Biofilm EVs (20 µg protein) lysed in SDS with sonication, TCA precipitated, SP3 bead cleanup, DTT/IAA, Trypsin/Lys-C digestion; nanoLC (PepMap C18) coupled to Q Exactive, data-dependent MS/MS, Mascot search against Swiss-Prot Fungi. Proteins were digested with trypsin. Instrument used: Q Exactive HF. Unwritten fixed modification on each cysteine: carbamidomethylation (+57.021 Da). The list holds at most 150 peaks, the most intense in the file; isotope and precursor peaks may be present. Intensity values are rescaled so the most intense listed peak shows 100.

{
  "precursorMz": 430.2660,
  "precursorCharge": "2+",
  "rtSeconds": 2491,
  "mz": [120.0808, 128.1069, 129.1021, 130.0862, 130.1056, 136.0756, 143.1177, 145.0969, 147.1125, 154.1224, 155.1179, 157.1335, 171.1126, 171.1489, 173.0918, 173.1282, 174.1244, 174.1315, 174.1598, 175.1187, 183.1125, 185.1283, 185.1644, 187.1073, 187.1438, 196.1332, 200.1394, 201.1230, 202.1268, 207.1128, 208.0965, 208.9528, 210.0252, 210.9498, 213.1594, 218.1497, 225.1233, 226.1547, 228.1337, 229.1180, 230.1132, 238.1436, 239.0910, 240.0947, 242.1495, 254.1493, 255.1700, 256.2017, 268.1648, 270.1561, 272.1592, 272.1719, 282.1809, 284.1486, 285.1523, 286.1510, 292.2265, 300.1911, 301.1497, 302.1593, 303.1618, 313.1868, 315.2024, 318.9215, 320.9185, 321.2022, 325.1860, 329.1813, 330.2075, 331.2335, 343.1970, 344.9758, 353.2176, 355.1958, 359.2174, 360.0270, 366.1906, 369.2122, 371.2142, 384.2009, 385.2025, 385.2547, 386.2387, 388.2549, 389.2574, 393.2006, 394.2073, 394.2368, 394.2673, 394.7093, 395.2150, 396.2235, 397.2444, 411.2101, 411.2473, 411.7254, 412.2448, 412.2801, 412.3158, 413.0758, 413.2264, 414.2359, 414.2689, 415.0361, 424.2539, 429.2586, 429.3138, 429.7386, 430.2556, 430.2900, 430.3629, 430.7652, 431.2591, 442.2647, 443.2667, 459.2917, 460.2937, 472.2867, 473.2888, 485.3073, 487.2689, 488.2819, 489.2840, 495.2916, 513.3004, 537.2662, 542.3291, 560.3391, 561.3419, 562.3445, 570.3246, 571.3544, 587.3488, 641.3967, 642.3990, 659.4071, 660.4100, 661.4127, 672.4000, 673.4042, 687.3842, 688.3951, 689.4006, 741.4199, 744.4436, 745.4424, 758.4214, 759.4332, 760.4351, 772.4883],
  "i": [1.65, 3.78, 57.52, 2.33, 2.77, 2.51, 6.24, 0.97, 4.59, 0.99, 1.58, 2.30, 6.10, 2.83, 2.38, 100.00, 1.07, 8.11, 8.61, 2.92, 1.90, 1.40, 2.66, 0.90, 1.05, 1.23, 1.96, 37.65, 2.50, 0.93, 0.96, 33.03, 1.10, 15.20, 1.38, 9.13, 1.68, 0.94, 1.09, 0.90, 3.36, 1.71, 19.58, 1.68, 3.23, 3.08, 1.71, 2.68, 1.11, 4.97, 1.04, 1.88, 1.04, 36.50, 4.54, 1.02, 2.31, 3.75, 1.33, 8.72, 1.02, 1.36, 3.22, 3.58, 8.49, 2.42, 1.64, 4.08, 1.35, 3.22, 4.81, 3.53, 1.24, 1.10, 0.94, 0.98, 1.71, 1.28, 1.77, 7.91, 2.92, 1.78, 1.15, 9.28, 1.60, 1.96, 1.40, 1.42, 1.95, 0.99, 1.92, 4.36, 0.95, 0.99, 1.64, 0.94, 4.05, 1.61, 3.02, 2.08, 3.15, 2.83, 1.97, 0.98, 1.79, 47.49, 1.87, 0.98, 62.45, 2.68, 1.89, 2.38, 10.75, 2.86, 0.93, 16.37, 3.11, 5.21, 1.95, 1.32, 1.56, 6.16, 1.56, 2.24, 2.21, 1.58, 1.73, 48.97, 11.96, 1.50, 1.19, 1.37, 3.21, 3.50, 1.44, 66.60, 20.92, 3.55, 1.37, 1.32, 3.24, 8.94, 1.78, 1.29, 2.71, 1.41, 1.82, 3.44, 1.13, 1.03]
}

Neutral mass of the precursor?
In daltons, 858.517, from (m/z − 1.00728) × 2.

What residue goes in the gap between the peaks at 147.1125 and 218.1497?
For a gap of 71.0372, the match is alanine (A), with residue mass 71.0371.

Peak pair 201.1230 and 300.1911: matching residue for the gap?
The step is 99.0681; valine (V) has residue mass 99.0684 and matches it.

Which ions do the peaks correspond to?
y1-18 at 129.10 | y1-17 at 130.09 | y1-18 iso1 at 130.11 | internal GL-28 at 143.12 | internal TA-28 at 145.10 | y1 at 147.11 | internal LA-28 at 157.13 | internal GL at 171.11 | internal TA at 173.09 | a2 at 173.13 | a2 iso1 at 174.13 | b2-18 at 183.11 | internal LA at 185.13 | internal LV-28 at 185.16 | y2-18 at 200.14 | b2 at 201.12 | b2 iso1 at 202.13 | internal LV at 213.16 | y2 at 218.15 | internal TAG at 230.11 | internal AGL at 242.15 | y6-17(2+) at 272.16 | b3-18 at 282.18 | b3 at 300.19 | internal AGLA at 313.19 | y7-18(2+) at 321.20 | internal VTAG at 329.18 | y7(2+) at 330.21 | y3 at 331.23 | internal TAGL at 343.20 | y4 at 388.25 | y4 iso1 at 389.26 | y5-17 at 442.26 | y5-17 iso1 at 443.27 | y5 at 459.29 | y5 iso1 at 460.29 | y6-18 at 542.33 | y6 at 560.34 | y6 iso1 at 561.34 | y6 iso2 at 562.34 | y7-18 at 641.40 | y7-18 iso1 at 642.40 | y7 at 659.41 | y7 iso1 at 660.41 | y7 iso2 at 661.41 | y8 at 772.49

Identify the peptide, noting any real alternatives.
SLVTAGLAK [99%]

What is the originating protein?
S-adenosylmethionine synthase (SAM2, A0A1D8PF68), residues 294 to 302.